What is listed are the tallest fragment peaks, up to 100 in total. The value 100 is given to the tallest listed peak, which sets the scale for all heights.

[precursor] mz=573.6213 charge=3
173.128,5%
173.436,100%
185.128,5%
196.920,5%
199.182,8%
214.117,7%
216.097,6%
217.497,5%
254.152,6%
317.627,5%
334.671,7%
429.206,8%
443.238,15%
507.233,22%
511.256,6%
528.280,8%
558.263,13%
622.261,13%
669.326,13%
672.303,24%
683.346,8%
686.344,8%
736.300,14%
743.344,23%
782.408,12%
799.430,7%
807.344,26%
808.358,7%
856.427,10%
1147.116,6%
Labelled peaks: 507.233: y4, 622.261: y5 +N(deam), 736.300: y6 +N, 807.344: y7 +A, 214.117: b2 +VN, 429.206: b4 +TN, 528.280: b5 +V, 686.344: b7 +SA, 799.430: b8 +L, 443.238: y4-CH4SO, 558.263: y5-CH4SO, 672.303: y6-CH4SO, 743.344: y7-CH4SO, 856.427: y8-CH4SO, 511.256: b5-NH3, 669.326: b7-NH3, 782.408: b8-NH3
Leading candidate: VNTNVSALIANN(deam)QM(ox)GR (probable, 95%)
Modifications: deamidation on N12 and oxidation on M14
Formula: C69H119N23O26S
Precursor error: +0.2 ppm
Intensity explained: 57%
Bond coverage: 9 of 15
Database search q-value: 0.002
From protein: Flagellin (fliC, Q18CX7)
Location: 3-18
Protein's organism: Clostridioides difficile
Residues the ladder does not order: V1-N2, T3-N4, S6-A7, Q13-R16

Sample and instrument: Derived from Clostridioides difficile 630. Sample details: strain: 630; material: cell lysate; extract: RNA-bait pull-down eluate (streptavidin beads). The digesting enzyme was trypsin. The measurements used Orbitrap Fusion as the mass spectrometer and HCD for fragmentation.